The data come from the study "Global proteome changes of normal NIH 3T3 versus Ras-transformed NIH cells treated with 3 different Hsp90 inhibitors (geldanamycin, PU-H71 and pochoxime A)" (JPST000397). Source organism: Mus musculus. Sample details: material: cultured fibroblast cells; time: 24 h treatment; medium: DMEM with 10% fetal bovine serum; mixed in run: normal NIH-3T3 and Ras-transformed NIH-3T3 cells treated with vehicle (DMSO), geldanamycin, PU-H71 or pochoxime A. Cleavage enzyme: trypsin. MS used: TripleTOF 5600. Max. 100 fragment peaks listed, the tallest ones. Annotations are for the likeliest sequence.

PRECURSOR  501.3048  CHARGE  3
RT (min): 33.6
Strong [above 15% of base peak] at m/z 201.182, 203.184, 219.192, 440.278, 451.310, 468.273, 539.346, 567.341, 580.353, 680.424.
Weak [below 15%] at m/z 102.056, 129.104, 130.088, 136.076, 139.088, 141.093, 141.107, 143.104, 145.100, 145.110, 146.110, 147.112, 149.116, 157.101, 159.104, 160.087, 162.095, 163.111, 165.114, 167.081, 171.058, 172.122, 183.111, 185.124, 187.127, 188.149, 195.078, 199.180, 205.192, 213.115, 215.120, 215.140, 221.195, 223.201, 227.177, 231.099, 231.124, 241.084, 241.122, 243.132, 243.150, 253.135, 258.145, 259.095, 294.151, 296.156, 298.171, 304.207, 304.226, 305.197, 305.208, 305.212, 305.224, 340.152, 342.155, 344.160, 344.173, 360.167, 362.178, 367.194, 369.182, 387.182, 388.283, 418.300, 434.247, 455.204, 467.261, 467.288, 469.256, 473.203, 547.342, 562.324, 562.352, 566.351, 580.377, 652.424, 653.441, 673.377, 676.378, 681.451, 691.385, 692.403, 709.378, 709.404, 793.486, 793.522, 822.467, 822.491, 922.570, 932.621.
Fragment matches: 451.310 (y1) | 580.353 (y2) | 709.404 (y3) | 822.491 (y4) | 468.273 (b1) | 567.341 (b2) | 680.424 (b3) | 793.522 (b4) | 922.570 (b5) | 562.352 (y2-H2O) | 691.385 (y3-H2O) | 440.278 (a1) | 539.346 (a2) | 652.424 (a3) | 215.140 (int. LE-CO) | 243.132 (int. LE) | 102.056 (immonium E) | 136.076 (immonium Y) | 305.212 (tag ion)
Leading candidate: [iTRAQ8plex]-YVLLEEK[iTRAQ8plex] [0.99]
PTMs: an iTRAQ 8-plex tag on the N-terminus and an iTRAQ 8-plex tag on K7
Calculated mass: 1500.9013 Da
Precursor error: -5.8 ppm
Share of listed intensity explained: 58%
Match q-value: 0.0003
Source protein: Alpha-2-macroglobulin receptor-associated protein (Lrpap1, P55302)
Position in protein: 327-333
Precursor neutral mass: 1500.893 Da
Order taken from the database: none